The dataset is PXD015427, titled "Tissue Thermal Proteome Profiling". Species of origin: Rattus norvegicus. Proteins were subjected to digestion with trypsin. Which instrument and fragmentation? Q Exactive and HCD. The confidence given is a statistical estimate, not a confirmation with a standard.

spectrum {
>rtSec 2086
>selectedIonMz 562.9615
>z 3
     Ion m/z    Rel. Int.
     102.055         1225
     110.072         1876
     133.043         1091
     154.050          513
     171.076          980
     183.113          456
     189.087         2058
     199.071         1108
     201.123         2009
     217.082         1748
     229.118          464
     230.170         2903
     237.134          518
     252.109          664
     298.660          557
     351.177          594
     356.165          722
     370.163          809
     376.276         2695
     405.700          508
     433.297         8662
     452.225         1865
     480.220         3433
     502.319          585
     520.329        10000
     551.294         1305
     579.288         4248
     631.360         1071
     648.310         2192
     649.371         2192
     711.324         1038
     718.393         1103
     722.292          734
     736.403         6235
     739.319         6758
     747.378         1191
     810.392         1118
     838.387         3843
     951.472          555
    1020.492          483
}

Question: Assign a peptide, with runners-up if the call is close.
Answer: {"DLNHVC(+57.02)VISESGK(+229.16)": "99%"}

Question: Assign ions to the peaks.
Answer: y1 +K(+229.16) (376.28), y2 +G (433.30), y3 +S (520.33), y4 +E (649.37), y5 +S (736.40), b2 +DL (229.12), b4 +NH (480.22), b5 +V (579.29), b6 +C(+57.02) (739.32), b6^2 (370.16), b7 +V (838.39), b8 +I (951.47), y3-H2O (502.32), y4-H2O (631.36), y5-H2O (718.39), b6-NH3 (722.29), b9-H2O (1020.49), a2 (201.12), a4 (452.23), a5 (551.29), a6 (711.32), a7 (810.39), SE-CO internal (189.09), SE-H2O internal (199.07), SE internal (217.08), HV internal (237.13), NH internal (252.11), NHV internal (351.18), imm E (102.06), imm H (110.07), imm C(cam) (133.04), cleaved tag (230.17)

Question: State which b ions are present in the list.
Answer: b2, b4, b5, b6, b7 and b8.

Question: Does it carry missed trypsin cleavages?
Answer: Count: 0.

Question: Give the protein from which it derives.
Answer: Hypoxanthine-guanine phosphoribosyltransferase (Hprt1, P27605), residues 201 to 213 (shared; other genes: 2).